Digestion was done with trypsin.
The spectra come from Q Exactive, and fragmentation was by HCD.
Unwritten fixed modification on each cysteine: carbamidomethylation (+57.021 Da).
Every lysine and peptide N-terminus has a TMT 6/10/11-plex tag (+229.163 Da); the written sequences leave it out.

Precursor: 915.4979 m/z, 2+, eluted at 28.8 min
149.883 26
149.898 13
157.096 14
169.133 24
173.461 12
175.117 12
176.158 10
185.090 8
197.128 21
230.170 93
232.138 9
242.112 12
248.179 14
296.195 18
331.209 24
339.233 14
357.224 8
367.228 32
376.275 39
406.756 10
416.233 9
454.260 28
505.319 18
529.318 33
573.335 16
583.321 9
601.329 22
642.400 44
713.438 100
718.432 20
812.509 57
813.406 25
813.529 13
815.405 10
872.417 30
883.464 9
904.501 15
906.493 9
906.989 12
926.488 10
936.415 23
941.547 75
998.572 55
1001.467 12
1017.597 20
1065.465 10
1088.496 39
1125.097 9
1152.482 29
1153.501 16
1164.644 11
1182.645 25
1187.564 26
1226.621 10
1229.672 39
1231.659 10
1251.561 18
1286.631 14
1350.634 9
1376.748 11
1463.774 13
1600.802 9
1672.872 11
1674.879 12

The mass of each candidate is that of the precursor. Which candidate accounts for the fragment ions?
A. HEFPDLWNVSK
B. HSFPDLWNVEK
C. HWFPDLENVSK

Answer: B (HSFPDLWNVEK). b and y ions matched: 3 for A, 14 for B and 3 for C.

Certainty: secure
Interpreted peaks: whole tag (230.17), a1 (339.23), b1 (367.23), y1 (376.28), b2 (454.26), y2 (505.32), a3 (573.34), b3-H2O (583.32), b3 (601.33), y4 (718.43), b5 (813.41), y5 (904.50), prec-H2O^2 (906.49), prec-NH3^2 (906.99), b6 (926.49), y6 (1017.60), b8 (1226.62), y8 (1229.67), y9 (1376.75), y10 (1463.77)